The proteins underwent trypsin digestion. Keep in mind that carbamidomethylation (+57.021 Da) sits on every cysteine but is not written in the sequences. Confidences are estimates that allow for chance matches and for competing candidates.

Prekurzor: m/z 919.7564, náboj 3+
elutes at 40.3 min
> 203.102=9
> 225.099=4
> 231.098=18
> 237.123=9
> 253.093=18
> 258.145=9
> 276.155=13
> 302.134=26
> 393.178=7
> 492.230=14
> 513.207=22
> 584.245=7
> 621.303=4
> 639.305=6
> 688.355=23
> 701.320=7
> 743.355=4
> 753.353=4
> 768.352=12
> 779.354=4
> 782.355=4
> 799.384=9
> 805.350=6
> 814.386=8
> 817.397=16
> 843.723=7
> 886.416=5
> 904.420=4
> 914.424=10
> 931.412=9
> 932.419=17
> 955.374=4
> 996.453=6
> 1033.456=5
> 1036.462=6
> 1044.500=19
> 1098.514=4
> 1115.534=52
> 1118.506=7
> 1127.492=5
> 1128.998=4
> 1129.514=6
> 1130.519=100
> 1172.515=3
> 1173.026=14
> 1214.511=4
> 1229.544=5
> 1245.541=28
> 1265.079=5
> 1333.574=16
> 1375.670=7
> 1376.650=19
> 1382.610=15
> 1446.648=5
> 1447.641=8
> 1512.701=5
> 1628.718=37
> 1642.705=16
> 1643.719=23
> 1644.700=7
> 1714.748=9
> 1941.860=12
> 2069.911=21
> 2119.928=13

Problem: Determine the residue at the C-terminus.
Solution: Residue: lysine (K).

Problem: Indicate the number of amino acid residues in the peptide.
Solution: The peptide has 24 residues.

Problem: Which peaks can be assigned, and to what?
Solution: [(276.16, "y2"), (203.10, "y3 2+"), (492.23, "y4"), (688.36, "y6"), (817.40, "y7"), (932.42, "y8"), (1033.46, "y9"), (1130.52, "y10"), (1245.54, "y11"), (1382.61, "y12"), (1642.71, "y14"), (231.10, "b2"), (302.13, "b3"), (639.31, "b6"), (768.35, "b7"), (931.41, "b8"), (1044.50, "b9"), (1115.53, "b10"), (1375.67, "b12"), (1512.70, "b13"), (2069.91, "b18"), (258.15, "y2-H2O"), (799.38, "y7-H2O"), (914.42, "y8-H2O"), (621.30, "b6-H2O"), (904.42, "b16-H2O 2+"), (225.10, "SH internal"), (253.09, "HD internal"), (513.21, "PYHD internal"), (1643.72, "y14 iso1")]

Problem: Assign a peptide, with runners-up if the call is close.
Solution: TEALSHEYLAPYHDPTDEPVSEEK (0.99)